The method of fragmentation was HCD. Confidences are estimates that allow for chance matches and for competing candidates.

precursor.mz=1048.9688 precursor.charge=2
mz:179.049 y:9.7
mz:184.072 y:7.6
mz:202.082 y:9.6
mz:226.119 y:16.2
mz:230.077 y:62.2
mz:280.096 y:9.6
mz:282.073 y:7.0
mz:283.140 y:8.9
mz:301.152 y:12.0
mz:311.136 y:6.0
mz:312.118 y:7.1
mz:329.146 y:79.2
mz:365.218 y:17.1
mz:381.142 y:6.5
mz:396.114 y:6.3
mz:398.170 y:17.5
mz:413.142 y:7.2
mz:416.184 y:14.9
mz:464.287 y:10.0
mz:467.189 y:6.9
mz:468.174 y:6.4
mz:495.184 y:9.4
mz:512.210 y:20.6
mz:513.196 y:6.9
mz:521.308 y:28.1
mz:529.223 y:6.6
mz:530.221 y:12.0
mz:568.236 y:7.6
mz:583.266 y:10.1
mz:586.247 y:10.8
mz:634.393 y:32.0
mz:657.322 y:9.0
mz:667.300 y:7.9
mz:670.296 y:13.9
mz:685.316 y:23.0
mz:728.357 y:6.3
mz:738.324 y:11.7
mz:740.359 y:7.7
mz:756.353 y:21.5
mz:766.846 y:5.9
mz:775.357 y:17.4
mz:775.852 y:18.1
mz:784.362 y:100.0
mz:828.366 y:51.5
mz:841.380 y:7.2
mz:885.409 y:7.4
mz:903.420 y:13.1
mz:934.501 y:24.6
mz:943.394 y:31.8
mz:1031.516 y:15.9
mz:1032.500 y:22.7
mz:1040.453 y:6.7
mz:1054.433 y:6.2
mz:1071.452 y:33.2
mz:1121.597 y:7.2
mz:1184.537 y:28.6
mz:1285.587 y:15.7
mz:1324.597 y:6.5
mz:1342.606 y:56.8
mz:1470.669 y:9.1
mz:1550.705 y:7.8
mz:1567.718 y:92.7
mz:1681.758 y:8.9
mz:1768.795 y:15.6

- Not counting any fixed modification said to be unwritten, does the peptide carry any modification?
  The answer is yes: carbamidomethylation on C19.

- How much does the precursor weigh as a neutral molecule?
  Applying (m/z − 1.00728) × 2 yields 2095.923 Da.

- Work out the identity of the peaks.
  179.049 [y1]; 280.096 [y2]; 583.266 [y4]; 670.296 [y5]; 828.366 [y7]; 943.394 [y8]; 1071.452 [y9]; 1184.537 [y10]; 1285.587 [y11]; 1342.606 [y12]; 1470.669 [y13]; 1567.718 [y14]; 784.362 [y14(2+)]; 1681.758 [y15]; 841.380 [y15(2+)]; 1768.795 [y16]; 230.077 [b2]; 329.146 [b3]; 530.221 [b5]; 1054.433 [y9-NH3]; 1324.597 [y12-H2O]; 1550.705 [y14-NH3]; 775.357 [y14-H2O(2+)]; 775.852 [y14-NH3(2+)]; 311.136 [b3-H2O]; 312.118 [b3-NH3]; 398.170 [b4-H2O]; 512.210 [b5-H2O]; 513.196 [b5-NH3]; 202.082 [a2]; 301.152 [a3]; 1040.453 [precursor-NH3(2+)]; 226.119 [int(PQ)]; 283.140 [int(PQG)]

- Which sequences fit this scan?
    NDVSNPQGTLQDGTSRFTC[+57.0215] | secure